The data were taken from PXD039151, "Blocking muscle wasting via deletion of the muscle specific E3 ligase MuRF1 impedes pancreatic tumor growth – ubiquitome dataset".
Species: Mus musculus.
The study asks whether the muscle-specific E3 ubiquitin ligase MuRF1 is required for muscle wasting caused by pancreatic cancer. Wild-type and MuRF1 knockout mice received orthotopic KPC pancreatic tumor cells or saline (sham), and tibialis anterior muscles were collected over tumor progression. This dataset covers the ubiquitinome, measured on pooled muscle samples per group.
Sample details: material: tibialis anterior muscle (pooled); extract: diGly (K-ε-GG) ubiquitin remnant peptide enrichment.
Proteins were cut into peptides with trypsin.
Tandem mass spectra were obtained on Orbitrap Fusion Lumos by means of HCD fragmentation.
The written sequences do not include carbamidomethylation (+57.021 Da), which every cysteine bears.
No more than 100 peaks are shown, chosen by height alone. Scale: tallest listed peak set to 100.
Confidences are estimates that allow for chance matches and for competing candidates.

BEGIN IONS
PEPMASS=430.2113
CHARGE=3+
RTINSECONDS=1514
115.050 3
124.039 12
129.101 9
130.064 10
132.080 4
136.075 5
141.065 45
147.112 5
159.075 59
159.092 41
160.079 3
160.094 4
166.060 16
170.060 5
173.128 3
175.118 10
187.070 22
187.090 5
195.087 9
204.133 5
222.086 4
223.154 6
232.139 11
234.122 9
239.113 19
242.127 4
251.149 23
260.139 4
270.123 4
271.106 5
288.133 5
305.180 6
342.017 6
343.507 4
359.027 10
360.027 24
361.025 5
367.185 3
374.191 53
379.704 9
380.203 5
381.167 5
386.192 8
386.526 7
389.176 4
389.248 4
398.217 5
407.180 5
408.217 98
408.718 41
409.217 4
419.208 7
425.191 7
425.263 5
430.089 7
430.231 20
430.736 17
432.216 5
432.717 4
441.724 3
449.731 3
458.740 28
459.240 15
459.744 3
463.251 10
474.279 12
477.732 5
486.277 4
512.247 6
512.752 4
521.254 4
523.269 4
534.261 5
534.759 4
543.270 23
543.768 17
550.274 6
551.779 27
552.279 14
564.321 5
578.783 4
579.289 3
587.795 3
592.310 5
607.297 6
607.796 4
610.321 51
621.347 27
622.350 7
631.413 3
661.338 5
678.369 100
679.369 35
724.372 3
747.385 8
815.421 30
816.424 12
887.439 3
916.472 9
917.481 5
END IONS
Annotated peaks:
- 678.369: y5
- 408.217: y6++
- 159.075: a2
- 159.092: imm W
- 408.718: y6++ iso1
- 679.369: y5 iso1
- 815.421: y6
- 458.740: y7++
- 551.779: y8++
- 621.347: y4
- 543.270: y8-NH3++
- 187.070: b2
- 239.113: int(TH)
- 543.768: y8-NH3++ iso1
- 459.240: y7++ iso1
- 552.279: y8++ iso1
- 474.279: y3
- 816.424: y6 iso1
- 232.139: y2
- 175.118: y1
- 195.087: int(HG)
- 916.472: y7
- 622.350: y4 iso1
- 425.191: int(WTH)
- 607.297: y9-H2O++
- 407.180: int(WTH-H2O)
- 917.481: y7 iso1
- 288.133: int(WT)
- 661.338: y5-NH3
- 409.217: y6++ iso2
- 270.123: int(WT-H2O)
- 607.796: y9-H2O++ iso1
- 260.139: int(WT-CO)
- 160.094: imm W iso1
- 449.731: y7-H2O++
- 459.744: y7++ iso2
- 160.079: a2 iso1
Likeliest peptide: GEWTHGFK[+114.0429]GR 99%
Elemental formula: C57H81N19O16
Error: +0.9 ppm
Matched intensity: 57%
Neutral mass: 1287.612 Da
Probably mixed in: IHFGTTGK/2 at m/z 430.73, with y1 147.112, y2 204.133, b2 251.149, y3 305.180, b3 398.217, y5 463.251, y6 610.321